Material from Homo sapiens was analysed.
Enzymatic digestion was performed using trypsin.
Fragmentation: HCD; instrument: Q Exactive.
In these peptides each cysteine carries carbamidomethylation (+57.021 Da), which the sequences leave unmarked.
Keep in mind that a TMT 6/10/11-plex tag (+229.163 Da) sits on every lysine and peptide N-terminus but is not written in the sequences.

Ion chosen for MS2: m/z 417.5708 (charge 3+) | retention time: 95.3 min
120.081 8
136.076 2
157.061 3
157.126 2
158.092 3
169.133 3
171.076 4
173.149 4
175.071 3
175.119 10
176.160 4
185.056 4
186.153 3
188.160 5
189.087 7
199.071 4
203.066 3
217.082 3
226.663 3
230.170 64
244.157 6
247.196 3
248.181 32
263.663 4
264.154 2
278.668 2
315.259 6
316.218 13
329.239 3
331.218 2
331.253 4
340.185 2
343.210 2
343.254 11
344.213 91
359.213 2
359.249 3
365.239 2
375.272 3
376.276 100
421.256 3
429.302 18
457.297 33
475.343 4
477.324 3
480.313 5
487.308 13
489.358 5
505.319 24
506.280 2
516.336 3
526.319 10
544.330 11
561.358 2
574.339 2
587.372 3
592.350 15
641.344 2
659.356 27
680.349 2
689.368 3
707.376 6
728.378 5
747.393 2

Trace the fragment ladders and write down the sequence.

Neutral precursor mass: 1249.691 Da, from m/z 417.5708 at charge 3+.

In the y series, reading runs from the C-terminus and begins at water plus a proton (19.018):
y1 376.276: +357.258 = K(+229.16)
y2 505.319: +129.043 = E
y3 592.350: +87.031 = S
y4 707.376: +115.026 = D
Delta mass, final y ion to intact peptide (MH+): 543.32 = a gap (residues unknown)

b series (read from the N-terminus; start 1.007, a proton):
b1 344.213: +343.206 = N with the terminal +229.16
b2 457.297: +113.084 = L/I
b3 544.330: +87.033 = S
b4 659.356: +115.026 = D
Remainder from the last b ion to MH+ minus water: 573.33 = a gap (residues unknown)

The peptide comes out as NLSDSEK, calculated mass 1249.692 Da. The masses do not tell L from I, so that choice is not read from the ladders.

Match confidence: firm
Annotation: 376.276 -> y1+ +K, 505.319 -> y2+ +E, 592.350 -> y3+ +S, 707.376 -> y4+ +D, 344.213 -> b1+ +N, 457.297 -> b2+ +L, 544.330 -> b3+ +S, 659.356 -> b4+ +D, 359.249 -> y1-NH3+, 487.308 -> y2-H2O+, 244.157 -> y2-H2O++, 574.339 -> y3-H2O+, 689.368 -> y4-H2O+, 526.319 -> b3-H2O+, 641.344 -> b4-H2O+, 728.378 -> b5-H2O+, 316.218 -> a1+, 429.302 -> a2+, 516.336 -> a3+, 175.071 -> int. SD-CO, 185.056 -> int. SD-H2O, 189.087 -> int. SE-CO, 199.071 -> int. SE-H2O, 203.066 -> int. SD, 217.082 -> int. SE, 230.170 -> tag ion